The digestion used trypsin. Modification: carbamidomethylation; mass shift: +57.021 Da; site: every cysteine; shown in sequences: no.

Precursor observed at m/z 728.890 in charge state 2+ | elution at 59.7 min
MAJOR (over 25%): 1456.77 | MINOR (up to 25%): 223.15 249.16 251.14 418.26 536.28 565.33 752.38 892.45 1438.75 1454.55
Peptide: HLDGLQEVFGLTK - good, 90%
PTMs: none
Formula: C66H105N17O20
Calculated monoisotopic mass: 1455.7722 Da
Measured neutral mass: 1455.765 Da
Termini: one end was not made by the enzyme
Residues the ladder does not order: H1-L5, Q6-V8, G10-K13
Fragment assignments: {"y(5)": 565.33, "b(5)": 536.28, "b(8)": 892.45, "y(4)": 418.26}